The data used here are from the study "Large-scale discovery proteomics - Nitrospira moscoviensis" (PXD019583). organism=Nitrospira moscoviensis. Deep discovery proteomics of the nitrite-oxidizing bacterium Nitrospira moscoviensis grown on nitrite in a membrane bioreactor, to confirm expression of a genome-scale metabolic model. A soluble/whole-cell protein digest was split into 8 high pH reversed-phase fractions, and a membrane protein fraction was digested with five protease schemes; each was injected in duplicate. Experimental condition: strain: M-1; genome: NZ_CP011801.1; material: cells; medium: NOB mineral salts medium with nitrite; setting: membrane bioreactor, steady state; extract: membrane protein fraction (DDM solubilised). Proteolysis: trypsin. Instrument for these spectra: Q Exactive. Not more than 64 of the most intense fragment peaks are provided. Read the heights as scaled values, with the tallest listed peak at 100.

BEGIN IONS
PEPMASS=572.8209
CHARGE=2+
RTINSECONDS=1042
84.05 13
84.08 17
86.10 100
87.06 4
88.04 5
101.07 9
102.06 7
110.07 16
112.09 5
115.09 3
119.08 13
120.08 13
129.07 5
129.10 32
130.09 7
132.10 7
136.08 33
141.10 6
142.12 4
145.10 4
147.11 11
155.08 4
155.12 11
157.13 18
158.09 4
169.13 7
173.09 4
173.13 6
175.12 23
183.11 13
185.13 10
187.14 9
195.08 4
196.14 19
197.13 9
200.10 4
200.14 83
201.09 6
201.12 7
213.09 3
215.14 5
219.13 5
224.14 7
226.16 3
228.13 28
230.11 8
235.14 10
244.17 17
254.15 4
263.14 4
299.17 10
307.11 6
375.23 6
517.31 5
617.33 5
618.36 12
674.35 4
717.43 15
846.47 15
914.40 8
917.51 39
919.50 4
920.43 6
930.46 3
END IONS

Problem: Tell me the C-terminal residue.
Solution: Arginine, i.e. R.

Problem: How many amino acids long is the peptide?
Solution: Residues: 11.

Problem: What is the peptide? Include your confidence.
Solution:
* NIAEVTTAVAR	0.99

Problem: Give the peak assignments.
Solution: 86.10 -> Imm-L/I; 200.14 -> a2; 917.51 -> y9; 228.13 -> b2; 175.12 -> y1; 157.13 -> int IA-28; 846.47 -> y8; 717.43 -> y7; 183.11 -> int VT-18; 84.05 -> Imm-E-18; 618.36 -> y6; 299.17 -> b3; 185.13 -> int IA; 201.12 -> int VT; 102.06 -> Imm-E; 201.09 -> int AE; 173.13 -> int VT-28; 517.31 -> y5; 112.09 -> Imm-R-17; 173.09 -> int TA; 145.10 -> int TA-28; 158.09 -> y1-17; 155.08 -> int TA-18; 87.06 -> a1

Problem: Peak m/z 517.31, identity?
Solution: m/z 517.31, ion y5, the last 5 residues (TAVAR), charge 1+.

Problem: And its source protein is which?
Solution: histidine kinase (NITMOv2_2703, A0A0K2GE31), residues 408 to 418.

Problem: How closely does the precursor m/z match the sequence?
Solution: Calculation gives m/z 572.8197, hence an error of +2.1 ppm.